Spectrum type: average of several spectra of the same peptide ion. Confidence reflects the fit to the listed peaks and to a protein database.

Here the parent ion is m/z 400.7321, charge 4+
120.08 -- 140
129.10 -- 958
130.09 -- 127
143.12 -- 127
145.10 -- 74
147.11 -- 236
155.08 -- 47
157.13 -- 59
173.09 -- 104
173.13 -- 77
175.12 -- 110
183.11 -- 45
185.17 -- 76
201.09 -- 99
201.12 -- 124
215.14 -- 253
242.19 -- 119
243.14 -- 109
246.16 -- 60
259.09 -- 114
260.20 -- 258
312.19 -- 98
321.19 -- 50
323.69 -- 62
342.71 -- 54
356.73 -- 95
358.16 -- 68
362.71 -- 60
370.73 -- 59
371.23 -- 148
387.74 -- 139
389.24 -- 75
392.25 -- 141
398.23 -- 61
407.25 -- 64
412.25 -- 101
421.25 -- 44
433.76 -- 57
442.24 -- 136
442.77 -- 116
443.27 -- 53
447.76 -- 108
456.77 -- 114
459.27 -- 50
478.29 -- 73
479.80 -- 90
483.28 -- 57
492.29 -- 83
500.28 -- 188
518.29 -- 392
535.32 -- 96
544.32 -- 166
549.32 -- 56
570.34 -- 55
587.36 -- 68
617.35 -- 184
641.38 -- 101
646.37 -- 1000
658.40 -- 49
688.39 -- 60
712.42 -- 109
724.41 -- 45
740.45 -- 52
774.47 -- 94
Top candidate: RGIDKAVTAAVEELK, very strong, 99%
Modifications: none
Molecular formula: C69H122N20O23
Explained intensity: 47%
Bonds covered: 11 of 14
Protein match: Chaperonin GroEL (groEL, P0A6F5)
Location: 118-132
Order not shown by the fragments: R1-D4
Annotation: 129.10 (y1-H2O); 518.29 (y4); 260.20 (y2); 147.11 (y1); 500.28 (y4-H2O); 617.35 (y5); 371.23 (y3-H2O); 442.24 (b4); 130.09 (y1-NH3); 242.19 (y2-H2O); 456.77 (b9++); 447.76 (b9-H2O++); 412.25 (b8-H2O++); 641.38 (b6); 312.19 (b6-H2O++); 492.29 (b10++); 389.24 (y3); 358.16 (int. VEE); 688.39 (y6); 370.73 (b7++); 483.28 (b10-H2O++); 570.34 (b5); 740.45 (b7); 321.19 (b6++); 421.25 (b8++)

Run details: The sample was taken from Escherichia coli. The experiment used HCD for fragmentation.